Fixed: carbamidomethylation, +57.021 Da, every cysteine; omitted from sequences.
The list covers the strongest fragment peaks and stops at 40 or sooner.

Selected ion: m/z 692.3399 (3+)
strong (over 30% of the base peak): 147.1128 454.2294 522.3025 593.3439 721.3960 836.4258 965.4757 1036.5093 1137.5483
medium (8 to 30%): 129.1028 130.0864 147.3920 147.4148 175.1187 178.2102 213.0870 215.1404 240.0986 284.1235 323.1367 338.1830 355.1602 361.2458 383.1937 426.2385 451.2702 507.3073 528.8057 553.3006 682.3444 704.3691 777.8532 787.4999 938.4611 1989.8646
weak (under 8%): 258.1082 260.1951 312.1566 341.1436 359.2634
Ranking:
  APDAVVEQQTAEDQAALYR (very high, 99%)
PTMs: none
Intensity explained: 75%
Bond coverage: 15 of 18
Source protein: Peroxisomal multifunctional enzyme type 2 (LOC113504311, A0A7E5WQC5)
Location: 471-489
Order not fixed by the main ion series: A1-D3
Matched peaks:
- y1, 175.12
- internal PD, 213.09
- internal EQ-H2O, 240.10
- internal EQ, 258.11
- b3, 284.12
- y2, 338.18
- b4, 355.16
- internal PDAV, 383.19
- a5, 426.24
- y3, 451.27
- b5, 454.23
- y4, 522.30
- b6, 553.30
- y5, 593.34
- b7, 682.34
- y6-NH3, 704.37
- y6, 721.40
- y7, 836.43
- b9, 938.46
- y8, 965.48
- y9, 1036.51
- y10, 1137.55

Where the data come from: The study's record names Spodoptera frugiperda and Trichoplusia ni. The sample: strain: High Five; material: cells; extract: tryptic peptides, high pH reversed-phase prefractionated; method: MaxQuant Andromeda peak list, HCD FTMS. Digest: trypsin. Where isotope peaks gave a fragment's charge, it was converted to its singly charged m/z.